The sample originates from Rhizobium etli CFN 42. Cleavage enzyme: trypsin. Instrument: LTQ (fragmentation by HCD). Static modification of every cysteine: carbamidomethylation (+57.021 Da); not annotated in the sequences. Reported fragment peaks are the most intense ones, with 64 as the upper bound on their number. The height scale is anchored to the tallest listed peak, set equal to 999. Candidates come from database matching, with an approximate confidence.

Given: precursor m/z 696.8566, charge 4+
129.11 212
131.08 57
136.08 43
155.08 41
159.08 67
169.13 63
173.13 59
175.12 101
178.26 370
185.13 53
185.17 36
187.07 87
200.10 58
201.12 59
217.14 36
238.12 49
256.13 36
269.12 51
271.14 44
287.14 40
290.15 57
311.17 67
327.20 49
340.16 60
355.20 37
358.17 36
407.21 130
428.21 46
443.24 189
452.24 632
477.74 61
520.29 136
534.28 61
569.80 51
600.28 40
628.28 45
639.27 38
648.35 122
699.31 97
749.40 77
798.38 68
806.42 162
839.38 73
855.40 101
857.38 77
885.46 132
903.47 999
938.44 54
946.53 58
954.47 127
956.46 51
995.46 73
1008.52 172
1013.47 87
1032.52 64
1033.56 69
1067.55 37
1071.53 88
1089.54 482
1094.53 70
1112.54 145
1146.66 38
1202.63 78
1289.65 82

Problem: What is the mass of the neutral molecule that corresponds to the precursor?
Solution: 2783.397 Da; that is (m/z − 1.00728) times 4.

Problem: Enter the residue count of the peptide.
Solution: Its length is 28 residues.

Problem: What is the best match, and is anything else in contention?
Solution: GTPVNMGEAVGVIAAQSIGEPGTQLTMR (very strong, 99%)

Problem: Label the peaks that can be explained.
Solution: 175.12 (y1); 407.21 (y3); 520.29 (y4); 648.35 (y5); 749.40 (y6); 806.42 (y7); 903.47 (y8); 452.24 (y8²⁺); 1032.52 (y9); 1089.54 (y10); 1202.63 (y11); 1289.65 (y12); 159.08 (b2); 256.13 (b3); 355.20 (b4); 600.28 (b6); 857.38 (b9); 956.46 (b10); 1013.47 (b11); 1112.54 (b12); 885.46 (y8-H2O); 443.24 (y8-H2O²⁺); 1071.53 (y10-H2O); 238.12 (b3-H2O); 839.38 (b9-H2O); 938.44 (b10-H2O); 995.46 (b11-H2O); 1094.53 (b12-H2O); 131.08 (a2); 327.20 (a4); 155.08 (internal PG); 173.13 (internal SI-CO); 185.13 (internal IA); 187.07 (internal GE); 200.10 (internal AQ); 201.12 (internal SI); 269.12 (internal AQS-H2O); 271.14 (internal AAQ); 287.14 (internal AQS); 311.17 (internal PVN); 358.17 (internal AAQS); 628.28 (internal PVNMGE)